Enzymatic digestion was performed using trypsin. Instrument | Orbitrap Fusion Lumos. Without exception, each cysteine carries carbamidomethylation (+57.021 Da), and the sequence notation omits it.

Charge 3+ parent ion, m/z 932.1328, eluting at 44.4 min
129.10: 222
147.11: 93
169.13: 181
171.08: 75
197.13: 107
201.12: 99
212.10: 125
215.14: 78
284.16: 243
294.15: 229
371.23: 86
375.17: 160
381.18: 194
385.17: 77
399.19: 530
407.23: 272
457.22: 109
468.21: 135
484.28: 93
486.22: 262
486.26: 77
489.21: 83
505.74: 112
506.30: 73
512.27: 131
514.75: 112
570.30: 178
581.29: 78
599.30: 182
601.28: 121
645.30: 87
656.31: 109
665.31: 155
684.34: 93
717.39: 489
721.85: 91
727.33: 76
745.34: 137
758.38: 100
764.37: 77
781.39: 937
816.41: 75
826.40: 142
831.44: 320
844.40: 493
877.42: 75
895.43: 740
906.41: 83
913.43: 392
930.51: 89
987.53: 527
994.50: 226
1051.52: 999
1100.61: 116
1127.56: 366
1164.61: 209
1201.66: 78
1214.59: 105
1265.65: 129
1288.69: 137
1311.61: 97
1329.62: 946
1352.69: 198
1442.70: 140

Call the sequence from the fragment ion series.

A neutral mass of 2793.377 Da follows from the precursor at m/z 932.1328 with charge 3+.

The y series goes from the C-terminus, and its starting value is water plus a proton (19.018):
y1 147.11: +128.09 = K
y2 294.15: +147.04 = M(+15.99)
y3 407.23: +113.08 = L/I
y4 570.30: +163.07 = Y
y5 684.34: +114.04 = N
y6 781.39: +97.05 = P
y7 895.43: +114.04 = N
y8 994.50: +99.07 = V
y9 1051.52: +57.02 = G
y10 1164.61: +113.09 = L/I
y11 1265.65: +101.04 = T
y12 1352.69: +87.04 = S
Whole peptide (MH+) minus the last y ion: 1441.69 = an open gap

b-ion ladder, read starting at the N-terminus, from a single proton (1.007):
b ion 371.23: +370.22 = an open gap
b ion 486.26: +115.03 = D
b ion 601.28: +115.02 = D
b ion 745.34: +144.06 = a gap, perhaps G + S
b ion 844.40: +99.06 = V
b ion 1127.56: +283.16 = an open gap
b ion 1214.59: +87.03 = S
b ion 1329.62: +115.03 = D
b ion 1442.70: +113.08 = L/I

These singly charged ions give only part of the sequence: (370.22 Da)DD(144.06 Da)V(283.16 Da)SDLSTLGVNPNYLM[Oxidation]K. L stands for leucine or isoleucine, which have the same mass.

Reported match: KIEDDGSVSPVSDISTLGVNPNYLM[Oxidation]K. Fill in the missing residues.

370.22 = KIE (calculated 370.222)
144.06 = GS (calculated 144.053)
283.16 = SPV (calculated 283.153)
Calculated mass 2793.374 Da; observed 2793.377 Da.

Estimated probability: 0.99
Peak assignments: 129.10 -> y1-18, 147.11 -> y1, 169.13 -> PV-28 internal, 197.13 -> PV internal, 201.12 -> IS internal, 212.10 -> NP internal, 215.14 -> TL internal, 284.16 -> VSP internal, 294.15 -> y2, 371.23 -> b3, 375.17 -> PNY internal, 399.19 -> PVSD internal, 407.23 -> y3, 457.22 -> b9-18(2+), 486.26 -> b4, 489.21 -> NPNY internal, 505.74 -> b10-18(2+), 506.30 -> y4-64, 512.27 -> PVSDI internal, 514.75 -> b10(2+), 570.30 -> y4, 599.30 -> PVSDIS internal, 601.28 -> b5, 656.31 -> b13-18(2+), 665.31 -> b13(2+), 684.34 -> y5, 717.39 -> y6-64, 721.85 -> b14(2+), 727.33 -> b7-18, 745.34 -> b7, 764.37 -> y6-17, 781.39 -> y6, 816.41 -> a8, 826.40 -> b8-18, 831.44 -> y7-64, 844.40 -> b8, 895.43 -> y7, 913.43 -> b9-18, 930.51 -> y8-64, 987.53 -> y9-64, 994.50 -> y8, 1051.52 -> y9, 1100.61 -> y10-64, 1127.56 -> b11, 1164.61 -> y10, 1201.66 -> y11-64, 1214.59 -> b12, 1265.65 -> y11, 1288.69 -> y12-64, 1311.61 -> b13-18, 1329.62 -> b13, 1352.69 -> y12, 1442.70 -> b14